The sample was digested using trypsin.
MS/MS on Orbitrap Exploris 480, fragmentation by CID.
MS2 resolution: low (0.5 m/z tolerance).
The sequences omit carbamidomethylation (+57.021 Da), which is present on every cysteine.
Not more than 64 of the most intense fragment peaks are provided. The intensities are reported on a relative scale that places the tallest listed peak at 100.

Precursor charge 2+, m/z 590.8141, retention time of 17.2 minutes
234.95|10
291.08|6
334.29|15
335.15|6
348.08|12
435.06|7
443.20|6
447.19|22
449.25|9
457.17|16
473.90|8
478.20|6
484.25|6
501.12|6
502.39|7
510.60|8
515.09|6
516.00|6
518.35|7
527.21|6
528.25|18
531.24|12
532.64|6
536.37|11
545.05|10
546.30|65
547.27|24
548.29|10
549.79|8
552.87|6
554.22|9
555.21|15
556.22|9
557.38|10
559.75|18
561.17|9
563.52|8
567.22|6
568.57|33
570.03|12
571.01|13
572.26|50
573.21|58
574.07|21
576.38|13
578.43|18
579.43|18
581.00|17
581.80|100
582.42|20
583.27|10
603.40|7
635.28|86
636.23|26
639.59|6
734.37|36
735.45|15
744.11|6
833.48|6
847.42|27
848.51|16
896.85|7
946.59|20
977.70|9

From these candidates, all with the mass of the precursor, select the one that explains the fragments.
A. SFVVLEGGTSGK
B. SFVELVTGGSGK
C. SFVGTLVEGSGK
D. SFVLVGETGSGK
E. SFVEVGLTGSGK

D, which is SFVLVGETGSGK.

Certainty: very strong
Fragment assignments: [(234.95, "b2"), (291.08, "y3"), (334.29, "b3"), (348.08, "y4"), (447.19, "b4"), (449.25, "y5"), (473.90, "y10^2+"), (518.35, "a5"), (528.25, "b5-H2O"), (546.30, "b5"), (547.27, "b5 13C"), (581.80, "parent-H2O^2+"), (603.40, "b6"), (635.28, "y7"), (636.23, "y7 13C"), (734.37, "y8"), (735.45, "y8 13C"), (833.48, "b8"), (847.42, "y9"), (848.51, "y9 13C"), (946.59, "y10")]